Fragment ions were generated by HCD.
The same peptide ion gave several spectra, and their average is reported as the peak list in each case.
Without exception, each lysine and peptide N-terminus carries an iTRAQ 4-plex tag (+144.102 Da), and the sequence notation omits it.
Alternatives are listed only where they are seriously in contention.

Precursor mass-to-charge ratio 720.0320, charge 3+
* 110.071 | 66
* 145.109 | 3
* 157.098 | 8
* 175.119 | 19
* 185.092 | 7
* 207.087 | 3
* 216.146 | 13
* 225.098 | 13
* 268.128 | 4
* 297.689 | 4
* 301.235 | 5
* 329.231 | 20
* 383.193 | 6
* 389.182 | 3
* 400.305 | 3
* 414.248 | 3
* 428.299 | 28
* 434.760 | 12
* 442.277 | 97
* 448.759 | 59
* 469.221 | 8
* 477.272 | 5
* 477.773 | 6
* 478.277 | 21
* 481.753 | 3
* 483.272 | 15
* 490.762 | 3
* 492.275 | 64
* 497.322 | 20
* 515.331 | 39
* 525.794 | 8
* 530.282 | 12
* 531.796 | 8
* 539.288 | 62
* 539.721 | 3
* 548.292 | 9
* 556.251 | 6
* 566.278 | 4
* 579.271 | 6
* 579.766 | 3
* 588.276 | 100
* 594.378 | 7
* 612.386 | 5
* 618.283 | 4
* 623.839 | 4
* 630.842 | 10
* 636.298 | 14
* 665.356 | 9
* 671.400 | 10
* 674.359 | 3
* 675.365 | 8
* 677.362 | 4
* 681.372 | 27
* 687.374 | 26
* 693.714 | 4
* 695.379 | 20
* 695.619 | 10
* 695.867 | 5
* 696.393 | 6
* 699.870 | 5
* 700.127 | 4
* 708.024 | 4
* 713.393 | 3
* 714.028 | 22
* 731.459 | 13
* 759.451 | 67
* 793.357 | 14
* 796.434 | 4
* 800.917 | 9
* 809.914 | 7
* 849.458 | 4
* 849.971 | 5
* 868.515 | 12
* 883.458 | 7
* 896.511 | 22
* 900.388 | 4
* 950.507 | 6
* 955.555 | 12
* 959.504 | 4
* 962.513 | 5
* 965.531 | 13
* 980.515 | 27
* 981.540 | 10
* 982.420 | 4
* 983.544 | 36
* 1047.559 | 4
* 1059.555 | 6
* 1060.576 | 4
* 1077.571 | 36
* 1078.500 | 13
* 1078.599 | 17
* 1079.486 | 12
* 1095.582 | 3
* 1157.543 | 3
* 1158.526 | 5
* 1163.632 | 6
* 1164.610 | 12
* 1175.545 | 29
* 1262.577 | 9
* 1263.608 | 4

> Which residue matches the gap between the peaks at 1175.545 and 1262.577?
Spacing 87.032 -> serine (S), residue mass 87.032.

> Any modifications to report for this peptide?
Yep: phosphorylation on S15.

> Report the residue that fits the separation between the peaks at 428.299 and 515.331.
The distance between the peaks is 87.032, which fits the residue mass of serine (S), 87.032.

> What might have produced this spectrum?
AIVSPFHSPPSTPSS(+79.97)PGIR
Match confidence: 85%
Other candidates: AIVSPFHSPPSTPS(+79.97)SPGIR (prob. 5%)
The site of the modification is ambiguous.

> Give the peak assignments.
* 175.119 = y1
* 442.277 = y4
* 793.357 = y7
* 1078.500 = y10
* 1175.545 = y11
* 588.276 = y11^2
* 1262.577 = y12
* 216.146 = b1
* 329.231 = b2
* 428.299 = b3
* 515.331 = b4
* 612.386 = b5
* 759.451 = b6
* 896.511 = b7
* 448.759 = b7^2
* 983.544 = b8
* 492.275 = b8^2
* 695.379 = y7-98
* 796.434 = y8-98
* 883.458 = y9-98
* 980.515 = y10-98
* 490.762 = y10-98^2
* 1077.571 = y11-98
* 1157.543 = y11-18
* 1158.526 = y11-17
* 539.288 = y11-98^2
* 579.271 = y11-18^2
* 579.766 = y11-17^2
* 1164.610 = y12-98
* 497.322 = b4-18
* 594.378 = b5-18
* 965.531 = b8-18
* 483.272 = b8-18^2
* 531.796 = b9-18^2
* 623.839 = b11-18^2
* 674.359 = b12-18^2
* 809.914 = b15-98^2
* 301.235 = a2
* 400.305 = a3
* 731.459 = a6
* 868.515 = a7
* 955.555 = a8
* 687.374 = parent-98^3
* 714.028 = parent-18^3
* 157.098 = int. SP-28
* 185.092 = int. SP
* 207.087 = int. HS-18
* 225.098 = int. HS
* 383.193 = int. PPST
* 469.221 = int. SPFH
* 566.278 = int. PFHSP
* 110.071 = immonium H
* 145.109 = tag ion
* 696.393 = y7-98 M+1
* 1079.486 = y10 M+1

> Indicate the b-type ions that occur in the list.
b1, b2, b3, b4, b5, b6, b7 and b8.

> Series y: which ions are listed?
y1, y4, y7, y10, y11 and y12.

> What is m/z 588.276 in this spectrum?
mz=588.276; ion=y11^2; description=the last 11 residues (PPSTPSSPGIR), charge 2+

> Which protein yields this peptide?
CapZ-interacting protein (Rcsd1, Q3UZA1), residues 113 to 131.